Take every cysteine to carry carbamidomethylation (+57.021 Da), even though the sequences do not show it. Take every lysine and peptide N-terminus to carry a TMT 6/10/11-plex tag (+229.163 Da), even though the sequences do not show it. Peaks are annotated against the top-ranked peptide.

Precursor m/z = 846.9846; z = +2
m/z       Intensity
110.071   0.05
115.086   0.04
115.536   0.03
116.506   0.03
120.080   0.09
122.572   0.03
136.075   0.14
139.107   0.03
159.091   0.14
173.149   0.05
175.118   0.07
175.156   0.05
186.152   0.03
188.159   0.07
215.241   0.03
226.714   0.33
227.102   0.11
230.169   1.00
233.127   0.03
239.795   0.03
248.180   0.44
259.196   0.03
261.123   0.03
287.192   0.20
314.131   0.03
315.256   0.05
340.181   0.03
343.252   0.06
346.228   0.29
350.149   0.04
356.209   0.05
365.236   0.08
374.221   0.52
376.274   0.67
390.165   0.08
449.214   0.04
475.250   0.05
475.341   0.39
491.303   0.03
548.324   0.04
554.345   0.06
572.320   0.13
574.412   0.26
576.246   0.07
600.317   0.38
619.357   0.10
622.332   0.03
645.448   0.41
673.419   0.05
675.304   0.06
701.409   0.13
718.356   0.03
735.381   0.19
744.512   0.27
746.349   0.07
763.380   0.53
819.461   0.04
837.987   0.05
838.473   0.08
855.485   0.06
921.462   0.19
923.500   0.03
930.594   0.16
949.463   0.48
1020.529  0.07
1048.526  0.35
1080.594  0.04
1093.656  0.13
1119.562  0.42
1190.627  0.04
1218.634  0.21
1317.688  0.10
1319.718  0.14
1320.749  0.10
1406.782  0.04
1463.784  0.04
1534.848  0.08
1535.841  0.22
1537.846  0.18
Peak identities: 376.274 (y1 +K), 475.341 (y2 +V), 574.412 (y3 +V), 645.448 (y4 +A), 744.512 (y5 +V), 930.594 (y6 +W), 1093.656 (y7 +Y), 1406.782 (y10 +SPE), 287.192 (b1 +G), 374.221 (b2 +S), 600.317 (b4 +PE), 763.380 (b5 +Y), 949.463 (b6 +W), 1048.526 (b7 +V), 1119.562 (b8 +A), 1218.634 (b9 +V), 1317.688 (b10 +V), 356.209 (b2-H2O), 259.196 (a1), 346.228 (a2), 572.320 (a4), 735.381 (a5), 921.462 (a6), 1020.529 (a7), 1190.627 (a9), 837.987 (p-H2O²⁺), 838.473 (p-NH3²⁺), 227.102 (internal-PE), 314.131 (internal-SPE), 350.149 (internal-YW), 390.165 (internal-PEY), 449.214 (internal-YWV), 576.246 (internal-PEYW), 675.304 (internal-PEYWV), 746.349 (internal-PEYWVA), 136.075 (Y immonium), 159.091 (W immonium), 230.169 (intact tag)
Proposed peptide: GSPEYWVAVVK
Posterior probability: 99%
PTMs: only the fixed ones; Molecular formula: C75[13C]8H127N15[15N]2O20; Mass error: -6.3 ppm; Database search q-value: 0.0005; Protein match: Large ribosomal subunit protein uL16c (rpl16, P56793)

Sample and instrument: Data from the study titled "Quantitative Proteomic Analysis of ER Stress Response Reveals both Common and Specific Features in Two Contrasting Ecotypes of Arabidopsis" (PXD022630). Sample source (organism): Arabidopsis thaliana. Conditions of this sample: material: whole seedlings. Cleaved with trypsin. Setup: Q Exactive, HCD.